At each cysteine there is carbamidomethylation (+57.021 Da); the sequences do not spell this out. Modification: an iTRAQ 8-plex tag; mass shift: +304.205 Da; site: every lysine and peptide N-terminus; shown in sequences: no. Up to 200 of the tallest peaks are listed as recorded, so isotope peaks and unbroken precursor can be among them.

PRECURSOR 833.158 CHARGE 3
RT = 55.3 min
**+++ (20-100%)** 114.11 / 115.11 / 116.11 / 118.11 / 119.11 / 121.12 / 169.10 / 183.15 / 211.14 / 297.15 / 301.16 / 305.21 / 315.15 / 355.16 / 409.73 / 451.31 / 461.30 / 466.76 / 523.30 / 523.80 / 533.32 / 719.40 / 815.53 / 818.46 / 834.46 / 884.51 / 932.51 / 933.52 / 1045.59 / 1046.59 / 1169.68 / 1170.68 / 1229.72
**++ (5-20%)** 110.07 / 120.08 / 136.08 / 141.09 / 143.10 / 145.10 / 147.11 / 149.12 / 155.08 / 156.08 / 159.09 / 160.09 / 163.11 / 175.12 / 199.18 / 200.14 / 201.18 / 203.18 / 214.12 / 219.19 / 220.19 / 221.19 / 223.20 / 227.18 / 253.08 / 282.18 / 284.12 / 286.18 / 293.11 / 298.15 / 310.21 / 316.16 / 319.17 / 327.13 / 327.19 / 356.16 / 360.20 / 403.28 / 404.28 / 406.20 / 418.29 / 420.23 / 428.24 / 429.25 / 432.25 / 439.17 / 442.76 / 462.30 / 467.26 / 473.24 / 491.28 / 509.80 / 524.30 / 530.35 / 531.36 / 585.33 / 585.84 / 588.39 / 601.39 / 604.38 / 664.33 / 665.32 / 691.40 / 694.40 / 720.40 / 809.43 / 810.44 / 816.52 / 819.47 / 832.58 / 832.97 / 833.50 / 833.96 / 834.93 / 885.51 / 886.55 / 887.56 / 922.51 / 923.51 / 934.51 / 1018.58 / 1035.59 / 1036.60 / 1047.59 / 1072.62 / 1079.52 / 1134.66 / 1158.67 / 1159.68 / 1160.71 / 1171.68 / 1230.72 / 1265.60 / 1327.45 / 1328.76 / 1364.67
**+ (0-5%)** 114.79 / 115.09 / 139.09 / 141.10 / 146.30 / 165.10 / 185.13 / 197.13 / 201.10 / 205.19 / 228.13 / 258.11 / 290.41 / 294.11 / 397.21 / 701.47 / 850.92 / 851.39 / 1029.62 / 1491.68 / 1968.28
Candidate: DLWVNILAVPGEAPKPAV
Reliability: near certain
Modified residues: only the fixed ones
Backbone bonds with an ion: 13 of 17
From protein: Putative carboxypeptidase A1-like (C7M84_005109, A0A3R7QEK8)
Position in protein: 260-277
Organism: Penaeus vannamei
Peptide ends: one end was not made by the enzyme
Order not fixed by the main ion series: G11-E12, P14-K15, P16-V18
Identified fragments: 114.11 [tag reporter], 115.11 [tag reporter], 116.11 [tag reporter], 118.11 [tag reporter], 119.11 [tag reporter], 121.12 [tag reporter], 159.09 [imm. W], 258.11 [int GEA], 284.12 [int PGE], 286.18 [y3], 355.16 [int PGEA], 356.16 [int PGEA isotope], 420.23 [b1], 533.32 [b2], 585.33 [y9^2+], 601.39 [int APK], 691.40 [a3], 719.40 [b3], 720.40 [b3 isotope], 815.53 [y5], 816.52 [y5 isotope], 818.46 [b4], 819.47 [b4 isotope], 884.51 [int PGEAPK], 885.51 [int PGEAPK isotope], 886.55 [y6], 932.51 [b5], 933.52 [b5 isotope], 934.51 [b5 2nd isotope], 1045.59 [b6], 1046.59 [b6 isotope], 1047.59 [b6 2nd isotope], 1072.62 [y8], 1158.67 [b7], 1159.68 [b7 isotope], 1169.68 [y9], 1170.68 [y9 isotope], 1171.68 [y9 2nd isotope], 1229.72 [b8], 1230.72 [b8 isotope], 1328.76 [b9]

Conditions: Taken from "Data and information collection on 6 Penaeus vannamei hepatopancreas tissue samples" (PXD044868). The origin of the sample is Penaeus vannamei. Sample conditions: material: hepatopancreas; treatment: white spot syndrome virus infection; time: 12 h post infection. Proteins were subjected to digestion with trypsin. The mass spectrometer was Q Exactive HF.